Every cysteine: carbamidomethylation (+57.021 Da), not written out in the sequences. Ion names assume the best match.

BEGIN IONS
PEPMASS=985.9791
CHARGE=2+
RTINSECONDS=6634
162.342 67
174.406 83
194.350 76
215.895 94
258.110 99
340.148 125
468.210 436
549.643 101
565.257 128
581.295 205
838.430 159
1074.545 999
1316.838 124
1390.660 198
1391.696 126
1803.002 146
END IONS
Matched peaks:
y4 565.257
y9 1074.545
y12 1390.660
b3 340.148
b4 468.210
b5 581.295
int EQ 258.110
Proposed peptides:
1. (pyro)-QVEQICGVPEALVCVMR [highly likely]
Modified residues: cyclisation to pyroglutamate on the N-terminus | Formula: C83H139N23O26S3 | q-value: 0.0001 | Organism: Helicobacter pylori | Order taken from the database: Q1-E3, C6-V8, P9-V13, C14-R17

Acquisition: Experimental condition: organism: Helicobacter pylori. The peptides result from digestion with trypsin.